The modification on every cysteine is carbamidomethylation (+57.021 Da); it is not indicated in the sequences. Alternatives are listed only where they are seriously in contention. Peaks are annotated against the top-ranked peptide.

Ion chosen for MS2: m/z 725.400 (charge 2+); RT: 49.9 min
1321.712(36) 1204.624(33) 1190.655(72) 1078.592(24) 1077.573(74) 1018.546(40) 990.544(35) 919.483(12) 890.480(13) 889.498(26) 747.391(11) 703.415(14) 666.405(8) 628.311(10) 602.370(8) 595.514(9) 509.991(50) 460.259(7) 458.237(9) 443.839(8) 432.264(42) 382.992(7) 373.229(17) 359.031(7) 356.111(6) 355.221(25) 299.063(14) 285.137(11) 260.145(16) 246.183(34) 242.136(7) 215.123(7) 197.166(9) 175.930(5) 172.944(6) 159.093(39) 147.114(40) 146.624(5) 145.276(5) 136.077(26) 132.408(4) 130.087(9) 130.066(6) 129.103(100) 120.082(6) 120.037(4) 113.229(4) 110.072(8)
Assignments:
y1	147.114
y2	246.183
y3	432.264
y5	602.370
y6	703.415
y7	889.498
y8	990.544
y9	1077.573
y10	1190.655
y11	1321.712
b2	260.145
b3	373.229
b4	460.259
b6	747.391
b8	919.483
b9	1018.546
b10	1204.624
y1-H2O	129.103
y1-NH3	130.087
b2-H2O	242.136
b3-H2O	355.221
imm(W)	159.093
Call: KMISTWTAVWVK
Estimated probability: 99%
Elemental formula: C69H108N16O16S
Theoretical neutral mass: 1448.7850 Da
Bond coverage: 11 of 11
Observed mass: 1448.785 Da
Stretches of unproven order: none

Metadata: The sample analysed here came from Homo sapiens. The digesting enzyme was trypsin. Fragment ions were generated by HCD.